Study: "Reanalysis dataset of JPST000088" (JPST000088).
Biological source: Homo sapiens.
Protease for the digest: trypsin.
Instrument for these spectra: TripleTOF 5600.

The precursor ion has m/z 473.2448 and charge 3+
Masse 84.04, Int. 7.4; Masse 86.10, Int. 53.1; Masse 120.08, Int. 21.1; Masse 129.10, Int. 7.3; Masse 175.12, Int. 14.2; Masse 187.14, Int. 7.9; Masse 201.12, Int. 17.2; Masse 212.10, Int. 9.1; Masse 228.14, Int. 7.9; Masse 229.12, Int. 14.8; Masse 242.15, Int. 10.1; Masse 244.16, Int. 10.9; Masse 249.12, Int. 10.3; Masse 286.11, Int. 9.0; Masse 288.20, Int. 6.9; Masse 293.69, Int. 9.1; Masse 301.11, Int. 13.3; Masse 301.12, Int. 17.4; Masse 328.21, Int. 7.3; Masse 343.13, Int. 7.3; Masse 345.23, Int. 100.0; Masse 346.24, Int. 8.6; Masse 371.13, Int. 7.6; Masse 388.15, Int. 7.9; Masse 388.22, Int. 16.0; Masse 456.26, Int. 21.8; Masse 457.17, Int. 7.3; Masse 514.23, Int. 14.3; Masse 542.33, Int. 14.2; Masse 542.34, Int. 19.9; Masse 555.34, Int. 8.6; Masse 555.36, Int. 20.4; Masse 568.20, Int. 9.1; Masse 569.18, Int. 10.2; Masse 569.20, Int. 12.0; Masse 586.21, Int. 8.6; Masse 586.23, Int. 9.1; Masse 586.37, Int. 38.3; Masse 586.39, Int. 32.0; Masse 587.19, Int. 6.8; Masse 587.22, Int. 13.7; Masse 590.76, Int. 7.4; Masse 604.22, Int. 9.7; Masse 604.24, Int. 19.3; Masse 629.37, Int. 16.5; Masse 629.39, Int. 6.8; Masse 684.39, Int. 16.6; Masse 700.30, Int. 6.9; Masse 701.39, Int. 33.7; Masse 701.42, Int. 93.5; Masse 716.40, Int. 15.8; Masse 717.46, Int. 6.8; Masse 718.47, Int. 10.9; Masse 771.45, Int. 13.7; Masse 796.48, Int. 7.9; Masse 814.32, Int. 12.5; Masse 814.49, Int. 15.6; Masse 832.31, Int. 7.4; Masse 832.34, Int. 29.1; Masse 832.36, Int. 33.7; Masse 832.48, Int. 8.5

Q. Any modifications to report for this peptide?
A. None.

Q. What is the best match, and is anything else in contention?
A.
1. NGESSELDLQGIR [secure, 99%]

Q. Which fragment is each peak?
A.
ion	m/z
y3	345.23
imm. L/I	86.10
y5	586.37
y6	701.39
b8	832.34
y4-NH3	456.26
y7	814.49
y1	175.12
b8-H2O	814.32
b6	604.22
y5++	293.69
b6-H2O	586.21
b4	388.15
y7-H2O	796.48
imm. E-H2O	84.04
b5-H2O	457.17
y2	288.20
b6-NH3	587.19